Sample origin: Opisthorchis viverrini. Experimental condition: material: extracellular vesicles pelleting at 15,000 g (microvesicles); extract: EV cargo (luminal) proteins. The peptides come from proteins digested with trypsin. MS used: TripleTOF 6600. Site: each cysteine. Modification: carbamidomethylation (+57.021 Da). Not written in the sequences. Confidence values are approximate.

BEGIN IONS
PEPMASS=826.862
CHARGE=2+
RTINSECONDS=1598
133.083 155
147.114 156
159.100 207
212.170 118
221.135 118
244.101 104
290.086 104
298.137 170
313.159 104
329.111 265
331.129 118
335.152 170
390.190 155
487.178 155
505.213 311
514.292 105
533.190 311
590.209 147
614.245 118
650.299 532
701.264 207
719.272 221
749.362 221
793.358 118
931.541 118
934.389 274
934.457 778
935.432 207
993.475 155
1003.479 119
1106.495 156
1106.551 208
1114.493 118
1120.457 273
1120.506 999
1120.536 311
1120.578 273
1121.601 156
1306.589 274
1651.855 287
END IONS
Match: DSSGWWGQVSGTEEK
Certainty: 0.90
Modified residues: none; Intensity explained: 36%; Bond coverage: 6 of 14
Explained peaks: y1 147.114, b4-H2O 329.111, b5 533.190, y6 650.299, b6-H2O 701.264, b6 719.272, y7 749.362, y9 934.457, y10 1120.536, y11 1306.589